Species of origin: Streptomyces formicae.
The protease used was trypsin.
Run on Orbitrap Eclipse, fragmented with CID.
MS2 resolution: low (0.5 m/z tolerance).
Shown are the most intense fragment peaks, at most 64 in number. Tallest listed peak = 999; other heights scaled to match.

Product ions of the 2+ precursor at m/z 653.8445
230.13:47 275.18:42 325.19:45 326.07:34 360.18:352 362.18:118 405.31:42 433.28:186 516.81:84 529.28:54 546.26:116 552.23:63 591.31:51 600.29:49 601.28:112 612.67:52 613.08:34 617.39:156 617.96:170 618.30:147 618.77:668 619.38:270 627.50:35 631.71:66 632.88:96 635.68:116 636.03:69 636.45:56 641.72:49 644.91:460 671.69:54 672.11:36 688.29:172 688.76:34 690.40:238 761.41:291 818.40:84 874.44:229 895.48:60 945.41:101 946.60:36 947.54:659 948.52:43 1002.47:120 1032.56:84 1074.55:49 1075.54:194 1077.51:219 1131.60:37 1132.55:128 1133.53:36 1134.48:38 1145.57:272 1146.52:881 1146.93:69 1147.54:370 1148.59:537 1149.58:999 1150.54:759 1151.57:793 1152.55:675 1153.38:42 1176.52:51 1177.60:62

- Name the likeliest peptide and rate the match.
  1. (+304.21)-GAWAAGEQGR (confident, 99%)

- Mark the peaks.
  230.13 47 ?
275.18 42 ?
325.19 45 ?
326.07 34 ?
360.18 352 y3
362.18 118 b1
405.31 42 a2
433.28 186 b2
516.81 84 ?
529.28 54 y5-NH3
546.26 116 y5
552.23 63 ?
591.31 51 a3
600.29 49 y6-NH3
601.28 112 b3-H2O
612.67 52 ?
613.08 34 ?
617.39 156 y6
617.96 170 ?
618.30 147 ?
618.77 668 ?
619.38 270 b3
627.50 35 ?
631.71 66 ?
632.88 96 ?
635.68 116 ?
636.03 69 ?
636.45 56 ?
641.72 49 ?
644.91 460 prec-H2O++
671.69 54 ?
672.11 36 ?
688.29 172 y7
688.76 34 ?
690.40 238 b4
761.41 291 b5
818.40 84 b6
874.44 229 y8
895.48 60 ?
945.41 101 y9
946.60 36 y9 iso1
947.54 659 b7
948.52 43 b7 iso1
1002.47 120 ?
1032.56 84 ?
1074.55 49 ?
1075.54 194 b8
1077.51 219 ?
1131.60 37 ?
1132.55 128 b9
1133.53 36 b9 iso1
1134.48 38 ?
1145.57 272 ?
1146.52 881 ?
1146.93 69 ?
1147.54 370 ?
1148.59 537 ?
1149.58 999 ?
1150.54 759 ?
1151.57 793 ?
1152.55 675 ?
1153.38 42 ?
1176.52 51 ?
1177.60 62 ?

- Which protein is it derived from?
  Thioredoxin domain-containing protein (KY5_3878c, A0A291QBL1), residues 138 to 147.

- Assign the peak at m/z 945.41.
  m/z: 945.41 | Ion: y9 | Description: the last 9 residues (AWAAGEQGR), charge 1+

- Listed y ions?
  y3, y5, y6, y7, y8 and y9.

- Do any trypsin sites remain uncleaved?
  No, none.